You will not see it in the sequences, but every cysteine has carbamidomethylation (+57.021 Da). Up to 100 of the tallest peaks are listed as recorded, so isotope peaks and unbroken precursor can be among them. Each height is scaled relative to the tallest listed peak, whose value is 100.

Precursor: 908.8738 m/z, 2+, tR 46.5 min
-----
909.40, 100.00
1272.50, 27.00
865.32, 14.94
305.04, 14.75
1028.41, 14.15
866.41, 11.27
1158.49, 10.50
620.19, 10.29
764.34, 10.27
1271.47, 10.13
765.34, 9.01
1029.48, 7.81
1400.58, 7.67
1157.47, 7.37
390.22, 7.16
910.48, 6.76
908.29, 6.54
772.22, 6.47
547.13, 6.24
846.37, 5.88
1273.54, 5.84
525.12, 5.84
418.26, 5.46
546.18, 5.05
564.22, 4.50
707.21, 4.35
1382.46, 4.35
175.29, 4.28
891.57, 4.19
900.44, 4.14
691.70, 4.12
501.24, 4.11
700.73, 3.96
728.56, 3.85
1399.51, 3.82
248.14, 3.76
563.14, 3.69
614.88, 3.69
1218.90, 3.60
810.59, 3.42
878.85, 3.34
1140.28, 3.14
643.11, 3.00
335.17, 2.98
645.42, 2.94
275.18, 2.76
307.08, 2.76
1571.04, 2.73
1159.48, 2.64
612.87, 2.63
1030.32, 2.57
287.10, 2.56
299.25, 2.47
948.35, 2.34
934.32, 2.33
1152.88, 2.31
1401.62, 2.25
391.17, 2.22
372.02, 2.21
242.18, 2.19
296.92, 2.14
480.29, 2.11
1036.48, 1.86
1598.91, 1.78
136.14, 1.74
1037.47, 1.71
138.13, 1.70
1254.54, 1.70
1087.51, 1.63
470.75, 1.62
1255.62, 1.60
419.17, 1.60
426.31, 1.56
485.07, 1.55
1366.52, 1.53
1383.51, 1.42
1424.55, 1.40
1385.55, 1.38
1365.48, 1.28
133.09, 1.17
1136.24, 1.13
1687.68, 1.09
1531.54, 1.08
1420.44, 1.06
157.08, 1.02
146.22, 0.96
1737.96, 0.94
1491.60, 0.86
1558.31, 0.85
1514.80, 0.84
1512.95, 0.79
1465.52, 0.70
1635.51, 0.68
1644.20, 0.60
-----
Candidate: CSGLQNEYTGSGPMCR (0.99)
PTMs: only the fixed ones
Formula: C71H113N23O27S3
Calculated mass: 1815.7338 Da
Mass error: -0.4 ppm
Bonds covered: 12 of 15
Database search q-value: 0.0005
Neutral mass: 1815.733 Da
Residues the ladder does not order: C1-S2, P13-M14, C15-R16
Annotation: 865.32 [y8], 305.04 [b3], 1028.41 [y9], 620.19 [y5], 764.34 [y7], 1271.47 [y11], 1029.48 [y9 M+1], 1157.47 [y10], 390.22 [a4], 772.22 [b7-17], 418.26 [b4], 546.18 [b5], 707.21 [y6], 1382.46 [y12-17], 700.73 [y12(2+)], 1399.51 [y12], 248.14 [b2], 563.14 [y4], 643.11 [b6-17], 335.17 [y2], 287.10 [b3-18], 934.32 [b8-18], 1036.48 [b9-17], 136.14 [Y immonium], 419.17 [b4 M+1], 1383.51 [y12-17 M+1], 133.09 [a1], 157.08 [y1-18], 1465.52 [b14-17]

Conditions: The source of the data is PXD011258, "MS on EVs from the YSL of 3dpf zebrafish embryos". The sample derives from Danio rerio. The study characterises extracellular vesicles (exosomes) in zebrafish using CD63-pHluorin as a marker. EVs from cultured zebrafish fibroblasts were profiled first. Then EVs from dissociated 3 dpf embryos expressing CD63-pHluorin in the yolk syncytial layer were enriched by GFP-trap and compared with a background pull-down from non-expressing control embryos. Experimental condition: material: extracellular vesicles. Protein digestion was performed with trypsin. MS2 spectra: HCD, acquired on LTQ Orbitrap. Fragments were measured at unit resolution, so match them within 0.5 m/z.